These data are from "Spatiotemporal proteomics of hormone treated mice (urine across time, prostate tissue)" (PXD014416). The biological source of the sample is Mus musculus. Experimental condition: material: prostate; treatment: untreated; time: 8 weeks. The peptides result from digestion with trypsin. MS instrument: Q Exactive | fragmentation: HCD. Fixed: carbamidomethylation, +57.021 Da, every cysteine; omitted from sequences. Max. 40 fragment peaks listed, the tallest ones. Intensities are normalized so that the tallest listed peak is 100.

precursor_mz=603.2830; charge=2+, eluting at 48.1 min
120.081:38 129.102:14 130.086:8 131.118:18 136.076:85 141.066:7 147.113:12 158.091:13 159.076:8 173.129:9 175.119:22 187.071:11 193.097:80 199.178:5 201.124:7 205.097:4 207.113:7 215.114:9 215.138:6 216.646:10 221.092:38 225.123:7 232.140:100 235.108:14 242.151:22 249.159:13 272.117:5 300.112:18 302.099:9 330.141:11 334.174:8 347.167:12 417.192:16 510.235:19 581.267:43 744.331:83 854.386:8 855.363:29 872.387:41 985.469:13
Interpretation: GYLQYAYDGR
Estimated probability: 99%
Lower-ranked matches: none
PTMs: none
Monoisotopic mass: 1204.5513 Da
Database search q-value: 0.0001
Peak assignments:
120.081 38 ?
129.102 14 ?
130.086 8 ?
131.118 18 ?
136.076 85 immonium Y
141.066 7 ?
147.113 12 ?
158.091 13 y1-NH3
159.076 8 ?
173.129 9 ?
175.119 22 y1
187.071 11 ?
193.097 80 a2
199.178 5 ?
201.124 7 ?
205.097 4 ?
207.113 7 int. YA-CO
215.114 9 y2-NH3
215.138 6 ?
216.646 10 ?
221.092 38 b2
225.123 7 ?
232.140 100 y2
235.108 14 int. YA
242.151 22 int. LQ
249.159 13 ?
272.117 5 ?
300.112 18 ?
302.099 9 ?
330.141 11 y3-NH3
334.174 8 b3
347.167 12 y3
417.192 16 ?
510.235 19 y4
581.267 43 y5
744.331 83 y6
854.386 8 y7-H2O
855.363 29 y7-NH3
872.387 41 y7
985.469 13 y8